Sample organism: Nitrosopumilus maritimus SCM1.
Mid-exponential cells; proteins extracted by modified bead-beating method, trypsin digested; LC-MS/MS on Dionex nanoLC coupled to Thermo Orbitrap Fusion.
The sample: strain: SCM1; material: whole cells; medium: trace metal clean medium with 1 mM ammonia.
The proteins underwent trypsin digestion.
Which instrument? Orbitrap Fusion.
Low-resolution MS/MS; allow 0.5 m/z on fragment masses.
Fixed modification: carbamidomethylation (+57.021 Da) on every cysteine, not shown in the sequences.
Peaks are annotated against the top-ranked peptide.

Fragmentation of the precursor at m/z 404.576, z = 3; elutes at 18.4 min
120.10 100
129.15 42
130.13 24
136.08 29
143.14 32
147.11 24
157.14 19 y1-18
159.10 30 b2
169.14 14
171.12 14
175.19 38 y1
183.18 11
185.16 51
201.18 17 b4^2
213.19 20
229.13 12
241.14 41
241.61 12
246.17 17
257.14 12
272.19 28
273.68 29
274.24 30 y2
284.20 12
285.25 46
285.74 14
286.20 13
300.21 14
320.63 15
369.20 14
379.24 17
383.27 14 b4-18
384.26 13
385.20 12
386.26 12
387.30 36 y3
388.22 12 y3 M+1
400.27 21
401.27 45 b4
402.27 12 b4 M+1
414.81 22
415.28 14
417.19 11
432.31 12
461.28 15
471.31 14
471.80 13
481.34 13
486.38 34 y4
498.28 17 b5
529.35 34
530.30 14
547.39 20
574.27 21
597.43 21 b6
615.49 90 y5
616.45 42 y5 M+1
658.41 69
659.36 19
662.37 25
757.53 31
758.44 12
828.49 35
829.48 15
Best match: TGKNPVEVLVR 99%
Molecular formula: C53H94N16O16
Share of listed intensity explained: 29%
Bond coverage: 8 of 10
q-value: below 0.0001
From protein: Small ribosomal subunit protein uS7 (rps7, A9A467)
Position in protein: 99-109
Protein's organism: Nitrosopumilus maritimus
Order not fixed by the main ion series: T1-G2, K3-N4